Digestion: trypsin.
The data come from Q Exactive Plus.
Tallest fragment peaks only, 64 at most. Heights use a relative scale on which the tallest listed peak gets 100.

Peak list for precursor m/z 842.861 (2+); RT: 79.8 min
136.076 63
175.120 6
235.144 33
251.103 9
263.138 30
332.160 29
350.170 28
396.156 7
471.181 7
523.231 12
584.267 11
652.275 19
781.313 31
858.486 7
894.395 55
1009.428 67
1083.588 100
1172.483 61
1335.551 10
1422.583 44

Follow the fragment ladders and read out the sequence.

The 2+ precursor ion, m/z 842.861, has neutral mass 1683.707 Da.

y series (read from the C-terminus; start 19.018, water plus a proton):
y1 175.120: +156.102 = R
y(n) 523.231: +348.111 = an open gap
y(n) 652.275: +129.044 = E
y(n) 781.313: +129.038 = E
y(n) 894.395: +113.082 = L/I
y(n) 1009.428: +115.033 = a mass that would fit D
y(n) 1172.483: +163.055 = Y
y(n) 1335.551: +163.068 = Y
y(n) 1422.583: +87.032 = S
Gap between the last y ion and the whole peptide (MH+): 262.13 = a gap, perhaps V + Y

b series read N-terminus first; origin at a proton (1.007):
b2 263.138: +262.131 = a gap, perhaps V + Y
b3 350.170: +87.032 = S

Result: [262.131 Da]SYY[115.033 Da]LEE[348.111 Da]R, incomplete where a mass is shown. Any L could be I.

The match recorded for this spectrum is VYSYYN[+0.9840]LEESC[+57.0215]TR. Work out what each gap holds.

262.131 = VY (calculated 262.132)
115.033 = N[+0.9840] (calculated 115.027)
348.111 = SC[+57.0215]T (calculated 348.110)
Peptide mass: 1683.709 Da (calculated).

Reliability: 99%
Fragment ions:
- 175.120: y1 +R
- 523.231: y4 +SC[+57.0215]T
- 652.275: y5 +E
- 781.313: y6 +E
- 894.395: y7 +L
- 1009.428: y8 +N[+0.9840]
- 1172.483: y9 +Y
- 1335.551: y10 +Y
- 1422.583: y11 +S
- 263.138: b2 +VY
- 350.170: b3 +S
- 332.160: b3-H2O
- 235.144: a2
- 251.103: int YS
- 136.076: immonium Y